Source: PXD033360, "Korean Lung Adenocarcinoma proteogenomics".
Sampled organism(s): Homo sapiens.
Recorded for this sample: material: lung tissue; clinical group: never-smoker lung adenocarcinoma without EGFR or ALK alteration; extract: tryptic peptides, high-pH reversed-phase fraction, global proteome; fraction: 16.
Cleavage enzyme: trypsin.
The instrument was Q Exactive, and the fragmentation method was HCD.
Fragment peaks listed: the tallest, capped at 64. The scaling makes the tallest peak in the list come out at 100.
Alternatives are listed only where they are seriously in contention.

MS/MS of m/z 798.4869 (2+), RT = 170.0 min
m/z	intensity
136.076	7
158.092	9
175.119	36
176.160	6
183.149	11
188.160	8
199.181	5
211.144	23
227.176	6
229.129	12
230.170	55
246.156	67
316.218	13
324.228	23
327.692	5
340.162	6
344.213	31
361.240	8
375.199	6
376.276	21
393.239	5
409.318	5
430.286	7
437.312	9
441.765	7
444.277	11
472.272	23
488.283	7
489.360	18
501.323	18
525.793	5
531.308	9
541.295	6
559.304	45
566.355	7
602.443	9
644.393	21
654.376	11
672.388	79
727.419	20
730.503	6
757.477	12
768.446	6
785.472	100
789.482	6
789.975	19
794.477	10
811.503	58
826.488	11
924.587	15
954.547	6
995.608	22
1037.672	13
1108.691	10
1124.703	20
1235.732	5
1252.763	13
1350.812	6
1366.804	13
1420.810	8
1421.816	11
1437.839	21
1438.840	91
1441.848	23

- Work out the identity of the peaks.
  175.119: y1 +R, 246.156: y2 +A, 375.199: y3 +E, 488.283: y4 +L, 811.503: y7 +PLL, 924.587: y8 +I, 1037.672: y9 +L, 1124.703: y10 +S, 1252.763: y11 +Q, 344.213: b1 +[+229.1629]-N, 472.272: b2 +Q, 559.304: b3 +S, 672.388: b4 +L, 785.472: b5 +I, 995.608: b7 +PL, 1108.691: b8 +L, 1350.812: b10 +LE, 158.092: y1-NH3, 229.129: y2-NH3, 794.477: y7-NH3, 1235.732: y11-NH3, 541.295: b3-H2O, 654.376: b4-H2O, 768.446: b5-NH3, 316.218: a1, 444.277: a2, 531.308: a3, 644.393: a4, 757.477: a5, 789.482: parent-H2O^2, 789.975: parent-NH3^2, 183.149: internal-IP-CO, 199.181: internal-LI-CO, 211.144: internal-IP, 227.176: internal-LI, 324.228: internal-LIP, 437.312: internal-LIPL, 566.355: internal-PLLLE, 230.170: tag ion

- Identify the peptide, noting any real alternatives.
  [+229.1629]-NQSLIPLLLEAR
Estimated confidence: 99%

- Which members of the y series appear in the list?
  y1, y2, y3, y4, y7, y8, y9, y10 and y11.

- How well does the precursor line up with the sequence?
  Using the theoretical m/z of 798.4877, one obtains an error of -1.1 ppm.